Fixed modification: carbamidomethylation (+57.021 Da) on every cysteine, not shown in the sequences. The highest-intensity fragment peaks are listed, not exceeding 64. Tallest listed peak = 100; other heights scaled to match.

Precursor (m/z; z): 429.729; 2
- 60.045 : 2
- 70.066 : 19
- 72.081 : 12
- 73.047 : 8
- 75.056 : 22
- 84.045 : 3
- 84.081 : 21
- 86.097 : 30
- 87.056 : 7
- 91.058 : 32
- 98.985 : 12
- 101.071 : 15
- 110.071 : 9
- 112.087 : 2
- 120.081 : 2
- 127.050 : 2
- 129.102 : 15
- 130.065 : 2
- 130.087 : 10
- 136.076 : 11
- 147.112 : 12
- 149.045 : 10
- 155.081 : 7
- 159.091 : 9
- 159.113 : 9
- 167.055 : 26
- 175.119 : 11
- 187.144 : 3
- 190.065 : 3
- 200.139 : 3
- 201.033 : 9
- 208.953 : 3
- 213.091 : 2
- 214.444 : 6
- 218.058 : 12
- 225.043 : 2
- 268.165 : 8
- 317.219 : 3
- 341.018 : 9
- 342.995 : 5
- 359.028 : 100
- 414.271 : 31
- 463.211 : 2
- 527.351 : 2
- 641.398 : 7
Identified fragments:
147.112 → y1 +K
317.219 → y3 +GI
414.271 → y4 +P
527.351 → y5 +L
641.398 → y6 +N
218.058 → b2 +GC
129.102 → y1-H2O
130.087 → y1-NH3
190.065 → a2
268.165 → internal-LPG
70.066 → imm. P
84.081 → imm. K-NH3
86.097 → imm. L/I
87.056 → imm. N
Shortlist:
- GCNLPGIK, 0.99
Chemical formula: C36H63N11O11S
Monoisotopic mass: 857.4429 Da
Share of listed intensity explained: 34%
Bonds covered: 5 of 7
Protein match: Pyruvate kinase (DPMN_181123, A0A9D4I507)
Protein positions: 260-267
Taxon: Dreissena polymorpha
Neutral mass: 857.443 Da
Order not shown by the fragments: G1-C2, G6-I7

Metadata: The biological source of the sample is Dreissena polymorpha. The digestion used trypsin. The instrument was Q Exactive HF.